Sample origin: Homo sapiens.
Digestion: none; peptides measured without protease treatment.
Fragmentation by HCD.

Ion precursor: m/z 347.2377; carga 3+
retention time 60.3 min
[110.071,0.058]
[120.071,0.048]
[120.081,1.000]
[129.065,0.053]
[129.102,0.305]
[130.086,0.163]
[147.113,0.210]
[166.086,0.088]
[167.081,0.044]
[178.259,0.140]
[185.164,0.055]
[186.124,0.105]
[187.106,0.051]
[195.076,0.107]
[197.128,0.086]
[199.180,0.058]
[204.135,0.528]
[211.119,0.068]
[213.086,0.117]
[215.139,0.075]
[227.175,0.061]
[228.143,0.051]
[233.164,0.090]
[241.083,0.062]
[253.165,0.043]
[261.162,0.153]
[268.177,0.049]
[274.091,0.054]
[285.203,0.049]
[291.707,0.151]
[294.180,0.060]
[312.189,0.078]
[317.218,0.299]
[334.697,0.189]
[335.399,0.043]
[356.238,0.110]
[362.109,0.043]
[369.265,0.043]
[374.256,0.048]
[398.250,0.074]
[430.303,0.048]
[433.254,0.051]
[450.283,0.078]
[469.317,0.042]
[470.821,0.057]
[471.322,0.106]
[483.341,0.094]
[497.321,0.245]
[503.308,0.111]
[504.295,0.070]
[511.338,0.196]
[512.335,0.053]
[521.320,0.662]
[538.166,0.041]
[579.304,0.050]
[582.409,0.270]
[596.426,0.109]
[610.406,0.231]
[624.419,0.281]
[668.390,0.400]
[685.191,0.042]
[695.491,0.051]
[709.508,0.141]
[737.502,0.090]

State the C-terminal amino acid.
It is lysine (K).

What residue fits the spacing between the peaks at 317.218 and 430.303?
Taking the difference yields 113.085, in agreement with leucine or isoleucine (L/I), residue mass 113.084.

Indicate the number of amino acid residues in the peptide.
10 residues in total.

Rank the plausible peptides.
{"VLRAGLLLGK": "99%"}

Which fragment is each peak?
ion	m/z
y1	147.11
y2	204.14
y3	317.22
y4	430.30
y9^2+	470.82
b3	369.27
b5	497.32
b6	610.41
y1-H2O	129.10
y1-NH3	130.09
y2-H2O	186.12
y2-NH3	187.11
a2	185.16
a6	582.41
LRAG internal	398.25

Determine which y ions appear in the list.
y1, y2, y3, y4 and y9.

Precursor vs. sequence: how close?
The theoretical m/z is 347.2377, which gives an error of -0.1 ppm.

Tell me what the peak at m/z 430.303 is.
At m/z 430.303 the ion is y4, which denotes the last 4 residues (LLGK), charge 1+.